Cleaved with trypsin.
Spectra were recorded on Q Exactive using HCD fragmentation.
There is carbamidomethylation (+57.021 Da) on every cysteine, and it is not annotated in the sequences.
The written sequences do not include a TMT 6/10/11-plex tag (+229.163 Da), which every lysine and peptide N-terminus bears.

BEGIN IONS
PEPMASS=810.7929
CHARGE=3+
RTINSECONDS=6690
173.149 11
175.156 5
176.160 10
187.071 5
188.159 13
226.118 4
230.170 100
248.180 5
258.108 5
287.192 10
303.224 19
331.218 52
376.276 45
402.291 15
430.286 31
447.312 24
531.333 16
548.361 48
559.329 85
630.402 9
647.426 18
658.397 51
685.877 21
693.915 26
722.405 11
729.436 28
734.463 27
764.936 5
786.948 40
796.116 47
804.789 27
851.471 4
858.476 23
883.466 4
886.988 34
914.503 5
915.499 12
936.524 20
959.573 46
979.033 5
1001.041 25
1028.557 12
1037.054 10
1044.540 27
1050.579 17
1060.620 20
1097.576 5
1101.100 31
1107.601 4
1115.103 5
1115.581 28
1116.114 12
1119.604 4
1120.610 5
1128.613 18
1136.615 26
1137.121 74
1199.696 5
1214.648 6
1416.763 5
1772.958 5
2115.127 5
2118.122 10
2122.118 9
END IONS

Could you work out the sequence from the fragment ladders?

The precursor at m/z 810.7929, charge 3+, has a neutral mass of 2429.357 Da.

y ladder, read from the C-terminal end, beginning with water plus a proton (19.018):
y1 376.276: +357.258 = K(+229.16)
y2 447.312: +71.036 = A
y3 548.361: +101.049 = T
y4 647.426: +99.065 = V
y5 734.463: +87.037 = S
y7 959.573: +225.110 = a mass that would fit P + Q
y8 1060.620: +101.047 = T
y ion 1772.958: +712.338 = a gap of unknown composition
Mass difference, last y ion to MH+: 657.41 = a gap of unknown composition

We read the b series from the N-terminus, starting from a proton (1.007):
b1 331.218: +330.211 = T with the terminal +229.16
b2 430.286: +99.068 = V
b3 559.329: +129.043 = E
b4 658.397: +99.068 = V
b5 729.436: +71.039 = A
b6 858.476: +129.040 = E
b7 915.499: +57.023 = G
b8 1044.540: +129.041 = E
b9 1115.581: +71.041 = A
b10 1214.648: +99.067 = V

The complement of y 1060.620 lies 156.10 from b 1214.648: R

What the steps support is TVEVAEGEAVRT<gap 225.110>SVTAK; they leave the rest open.

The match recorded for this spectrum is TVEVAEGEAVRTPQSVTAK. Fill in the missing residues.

225.110 Da is PQ, whose residues add up to 225.111.
Its calculated mass is 2429.353 Da, and the precursor gives 2429.357.

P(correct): 0.99
Annotation: tag ion = 230.170, b_3 = 559.329, b_1 = 331.218, b_4 = 658.397, y_3 = 548.361, y_7 = 959.573, y_1 = 376.276, y_13++ = 786.948, y_15++ = 886.988, b_2 = 430.286, b_5 = 729.436, b_9 = 1115.581, parent-H2O+++ = 804.789, b_8 = 1044.540, y_5 = 734.463, y_11++ = 693.915, y_17++ = 1001.041, y_2 = 447.312, b_6 = 858.476, b_11++ = 685.877, y_8 = 1060.620, y_16++ = 936.524, a_1 = 303.224, y_4 = 647.426, y_18++ = 1050.579, a_3 = 531.333, a_2 = 402.291, b_7 = 915.499, y_4-NH3 = 630.402, b_10 = 1214.648, int(EG) = 187.071, y_9-NH3 = 1199.696, y_15 = 1772.958, b_9-H2O = 1097.576, int(AEG) = 258.108, int(PQ) = 226.118, y_14++ = 851.471, b_15-H2O++ = 883.466